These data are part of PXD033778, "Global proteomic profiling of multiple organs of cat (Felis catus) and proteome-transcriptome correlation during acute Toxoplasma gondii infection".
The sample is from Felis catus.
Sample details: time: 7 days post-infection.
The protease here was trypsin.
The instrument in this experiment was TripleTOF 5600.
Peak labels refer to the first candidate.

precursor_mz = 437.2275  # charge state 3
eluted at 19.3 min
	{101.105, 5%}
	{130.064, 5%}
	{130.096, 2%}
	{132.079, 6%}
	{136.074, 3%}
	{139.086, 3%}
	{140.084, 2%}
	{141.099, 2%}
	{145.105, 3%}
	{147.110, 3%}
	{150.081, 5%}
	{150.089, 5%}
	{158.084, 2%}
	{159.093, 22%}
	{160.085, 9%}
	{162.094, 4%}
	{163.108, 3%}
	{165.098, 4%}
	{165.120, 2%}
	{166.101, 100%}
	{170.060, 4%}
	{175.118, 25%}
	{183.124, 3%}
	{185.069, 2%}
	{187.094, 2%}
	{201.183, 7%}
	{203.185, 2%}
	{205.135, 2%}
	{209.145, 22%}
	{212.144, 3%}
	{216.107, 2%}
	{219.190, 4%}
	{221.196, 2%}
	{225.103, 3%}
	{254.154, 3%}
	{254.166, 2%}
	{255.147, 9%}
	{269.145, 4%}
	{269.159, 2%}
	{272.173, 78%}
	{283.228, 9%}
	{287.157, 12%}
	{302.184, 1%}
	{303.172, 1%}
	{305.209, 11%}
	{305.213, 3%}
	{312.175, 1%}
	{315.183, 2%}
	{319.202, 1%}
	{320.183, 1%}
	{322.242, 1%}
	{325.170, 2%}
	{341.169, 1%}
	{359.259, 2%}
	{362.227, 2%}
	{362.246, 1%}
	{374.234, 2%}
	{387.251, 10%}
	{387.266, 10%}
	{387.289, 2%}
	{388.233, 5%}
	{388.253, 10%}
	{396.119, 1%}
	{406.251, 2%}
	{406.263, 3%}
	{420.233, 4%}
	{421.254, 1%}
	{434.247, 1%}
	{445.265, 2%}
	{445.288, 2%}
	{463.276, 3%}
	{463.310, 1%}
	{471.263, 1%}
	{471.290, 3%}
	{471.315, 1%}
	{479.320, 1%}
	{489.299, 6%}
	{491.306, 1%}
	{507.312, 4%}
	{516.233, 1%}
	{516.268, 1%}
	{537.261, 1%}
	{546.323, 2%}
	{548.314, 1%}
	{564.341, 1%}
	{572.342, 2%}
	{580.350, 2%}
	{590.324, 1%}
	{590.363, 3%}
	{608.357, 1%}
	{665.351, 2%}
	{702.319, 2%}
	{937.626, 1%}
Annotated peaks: {"y1 +R": 175.118, "y2 +P": 272.173, "y4 +ED": 516.233, "y5 +W": 702.319, "b1 +[iTRAQ8plex]-T": 406.263, "b2 +T": 507.312, "b3 +T": 608.357, "y2-NH3": 255.147, "b2-H2O": 489.299, "a2": 479.320, "a3": 580.350, "imm(W)": 159.093, "cleaved tag": 305.213}
Putative IDs:
- [iTRAQ8plex]-TTTWEDPR (0.99)
PTMs: an iTRAQ 8-plex tag on the N-terminus; Error: -0.8 ppm; Cleavages seen: 6 of 7; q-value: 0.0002; Neutral mass: 1308.661 Da; Order not shown by the fragments: E5-D6